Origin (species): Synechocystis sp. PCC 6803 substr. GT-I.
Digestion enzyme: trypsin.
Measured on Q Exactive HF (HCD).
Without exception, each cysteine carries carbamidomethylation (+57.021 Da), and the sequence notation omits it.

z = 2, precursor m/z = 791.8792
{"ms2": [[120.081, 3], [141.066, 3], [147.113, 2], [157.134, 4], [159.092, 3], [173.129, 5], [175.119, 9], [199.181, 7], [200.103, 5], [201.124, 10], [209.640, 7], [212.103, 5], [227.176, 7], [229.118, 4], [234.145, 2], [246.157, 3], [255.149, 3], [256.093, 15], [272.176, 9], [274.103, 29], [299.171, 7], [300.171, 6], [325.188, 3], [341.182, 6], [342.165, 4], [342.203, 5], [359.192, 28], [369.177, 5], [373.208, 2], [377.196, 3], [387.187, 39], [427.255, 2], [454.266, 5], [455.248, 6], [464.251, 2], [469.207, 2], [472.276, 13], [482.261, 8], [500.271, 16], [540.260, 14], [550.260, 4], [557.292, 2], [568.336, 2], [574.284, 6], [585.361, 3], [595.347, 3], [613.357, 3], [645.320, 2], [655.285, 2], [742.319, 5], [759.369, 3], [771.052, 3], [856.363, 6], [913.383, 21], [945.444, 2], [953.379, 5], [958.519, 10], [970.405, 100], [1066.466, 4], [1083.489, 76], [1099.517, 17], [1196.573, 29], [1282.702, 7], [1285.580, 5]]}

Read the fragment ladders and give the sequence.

Precursor record: m/z 791.8792 | charge 2+ | neutral mass 1581.744 Da.

For the y series, read from the C-terminus and start from water plus a proton (19.018):
y1 175.119: +156.101 = R
y2 246.157: +71.038 = A
y3 377.196: +131.039 = M
y4 540.260: +163.064 = Y
y5 655.285: +115.025 = D
y6 742.319: +87.034 = S
y7 856.363: +114.044 = N
y8 913.383: +57.020 = G
y9 970.405: +57.022 = G
y10 1083.489: +113.084 = L/I
y11 1196.573: +113.084 = L/I
Gap from the last y ion to MH+: 386.18 = a stretch of undetermined residues

The b series goes from the N-terminus, and its starting value is a proton (1.007):
b? 274.103: +273.096 = a gap (could be C(+57.02) + L/I, or S + W, in either order)
b? 387.187: +113.084 = L/I
b? 500.271: +113.084 = L/I
b? 613.357: +113.086 = L/I

These steps get as far as {273.096}LLLGGNSDYMAR, leaving the gaps open. Read L as L or I.

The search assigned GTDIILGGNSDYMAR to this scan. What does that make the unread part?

GTD accounts for the 273.096 gap (calc. 273.096).
Calculated mass 1581.746 Da; observed 1581.744 Da.

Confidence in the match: 99%
Fragment annotation:
175.119	y1
246.157	y2
377.196	y3
540.260	y4
655.285	y5
742.319	y6
856.363	y7
913.383	y8
970.405	y9
1083.489	y10
1196.573	y11
274.103	b3
387.187	b4
500.271	b5
613.357	b6
953.379	y9-NH3
1066.466	y10-NH3
141.066	b2-H2O
256.093	b3-H2O
369.177	b4-H2O
482.261	b5-H2O
595.347	b6-H2O
359.192	a4
472.276	a5
585.361	a6
199.181	II-CO internal
201.124	DI-CO internal
227.176	II internal
229.118	DI internal
342.203	DII internal